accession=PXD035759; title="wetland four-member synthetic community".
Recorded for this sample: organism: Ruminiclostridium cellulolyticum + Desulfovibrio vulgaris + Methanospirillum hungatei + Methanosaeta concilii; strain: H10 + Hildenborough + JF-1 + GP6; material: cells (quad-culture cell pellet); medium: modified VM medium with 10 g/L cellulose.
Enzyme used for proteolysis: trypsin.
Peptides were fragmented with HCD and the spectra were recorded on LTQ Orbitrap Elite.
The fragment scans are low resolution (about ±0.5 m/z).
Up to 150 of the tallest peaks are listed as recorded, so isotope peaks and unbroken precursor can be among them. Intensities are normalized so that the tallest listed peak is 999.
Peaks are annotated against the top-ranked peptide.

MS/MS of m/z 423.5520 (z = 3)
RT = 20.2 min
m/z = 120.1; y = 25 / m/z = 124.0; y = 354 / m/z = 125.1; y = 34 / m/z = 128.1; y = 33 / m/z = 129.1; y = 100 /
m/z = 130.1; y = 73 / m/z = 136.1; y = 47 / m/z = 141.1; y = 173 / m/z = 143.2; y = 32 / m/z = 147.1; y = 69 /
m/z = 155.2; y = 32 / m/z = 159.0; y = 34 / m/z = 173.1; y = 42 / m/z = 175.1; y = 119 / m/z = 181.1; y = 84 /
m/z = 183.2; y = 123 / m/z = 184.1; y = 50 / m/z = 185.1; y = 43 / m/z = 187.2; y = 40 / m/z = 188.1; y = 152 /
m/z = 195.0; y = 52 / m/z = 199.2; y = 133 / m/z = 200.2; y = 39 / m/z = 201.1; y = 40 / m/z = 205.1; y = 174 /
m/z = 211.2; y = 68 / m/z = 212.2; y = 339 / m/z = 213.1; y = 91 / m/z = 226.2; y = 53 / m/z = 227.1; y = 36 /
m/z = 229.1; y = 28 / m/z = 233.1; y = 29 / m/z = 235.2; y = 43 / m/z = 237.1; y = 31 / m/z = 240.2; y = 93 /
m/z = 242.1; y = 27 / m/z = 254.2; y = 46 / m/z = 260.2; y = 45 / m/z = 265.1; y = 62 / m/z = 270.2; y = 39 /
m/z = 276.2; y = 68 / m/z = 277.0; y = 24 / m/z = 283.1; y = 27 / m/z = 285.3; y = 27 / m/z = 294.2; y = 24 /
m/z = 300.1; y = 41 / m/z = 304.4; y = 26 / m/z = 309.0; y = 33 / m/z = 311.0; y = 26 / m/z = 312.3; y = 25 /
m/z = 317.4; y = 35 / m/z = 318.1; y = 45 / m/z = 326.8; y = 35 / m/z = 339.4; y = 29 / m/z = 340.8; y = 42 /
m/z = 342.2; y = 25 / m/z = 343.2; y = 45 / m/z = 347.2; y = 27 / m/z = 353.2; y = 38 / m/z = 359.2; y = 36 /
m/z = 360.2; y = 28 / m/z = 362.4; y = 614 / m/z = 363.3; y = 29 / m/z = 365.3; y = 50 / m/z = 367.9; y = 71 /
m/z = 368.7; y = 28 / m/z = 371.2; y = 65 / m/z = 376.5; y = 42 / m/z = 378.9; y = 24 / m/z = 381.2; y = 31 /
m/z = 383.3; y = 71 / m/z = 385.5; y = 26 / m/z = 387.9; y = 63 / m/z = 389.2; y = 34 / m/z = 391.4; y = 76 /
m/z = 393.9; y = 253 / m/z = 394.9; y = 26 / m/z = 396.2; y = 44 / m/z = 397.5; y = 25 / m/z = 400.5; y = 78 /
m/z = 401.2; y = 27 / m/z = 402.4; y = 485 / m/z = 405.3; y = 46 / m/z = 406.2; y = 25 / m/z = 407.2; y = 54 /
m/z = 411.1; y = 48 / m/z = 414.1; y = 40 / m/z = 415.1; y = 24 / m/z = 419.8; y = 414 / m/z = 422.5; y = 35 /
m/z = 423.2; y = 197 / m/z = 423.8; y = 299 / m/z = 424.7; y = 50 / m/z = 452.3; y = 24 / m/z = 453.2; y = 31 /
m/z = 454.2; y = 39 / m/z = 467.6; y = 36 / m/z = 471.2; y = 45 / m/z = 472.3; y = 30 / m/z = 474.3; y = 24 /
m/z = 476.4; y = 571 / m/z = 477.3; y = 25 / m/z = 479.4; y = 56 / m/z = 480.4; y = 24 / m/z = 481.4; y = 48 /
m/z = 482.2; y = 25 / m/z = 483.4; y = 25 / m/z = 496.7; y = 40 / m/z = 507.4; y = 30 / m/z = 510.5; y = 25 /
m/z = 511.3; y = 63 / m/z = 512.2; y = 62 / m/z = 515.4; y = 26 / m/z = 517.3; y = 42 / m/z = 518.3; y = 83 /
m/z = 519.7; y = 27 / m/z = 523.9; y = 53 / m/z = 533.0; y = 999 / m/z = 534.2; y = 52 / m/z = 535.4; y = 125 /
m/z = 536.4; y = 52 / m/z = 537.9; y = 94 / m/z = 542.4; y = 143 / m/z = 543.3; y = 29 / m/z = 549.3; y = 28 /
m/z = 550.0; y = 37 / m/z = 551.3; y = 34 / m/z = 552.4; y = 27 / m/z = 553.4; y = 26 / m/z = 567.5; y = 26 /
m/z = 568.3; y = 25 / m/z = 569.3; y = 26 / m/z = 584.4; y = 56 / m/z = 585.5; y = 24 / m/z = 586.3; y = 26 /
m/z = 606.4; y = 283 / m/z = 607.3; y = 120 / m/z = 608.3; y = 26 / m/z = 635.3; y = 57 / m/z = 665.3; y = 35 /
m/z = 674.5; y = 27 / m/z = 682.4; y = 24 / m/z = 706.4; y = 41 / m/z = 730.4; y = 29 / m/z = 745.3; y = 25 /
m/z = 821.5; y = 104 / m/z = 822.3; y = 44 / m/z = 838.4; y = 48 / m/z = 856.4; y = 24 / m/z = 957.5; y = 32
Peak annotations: y1 at 175.1; y4 at 551.3; y6 2+ at 362.4; y7 at 838.4; y7 2+ at 419.8; y8 2+ at 476.4; y9 2+ at 533.0; y10 2+ at 606.4; b2 at 205.1; y7-NH3 at 821.5; immonium Y at 136.1; y7-NH3 isotope at 822.3
Sequence: GM[+15.9949]LIDATYGRR - 0.99
Modified residues: oxidation on M2
Elemental formula: C53H89N17O17S
Intensity explained: 30%
Cleavages seen: 7 of 10
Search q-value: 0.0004
Protein match: Putative regulatory protein Ccel_1792 (Ccel_1792, B8I2Z9)
Residues whose order the peaks leave open: A6-T7, Y8-R10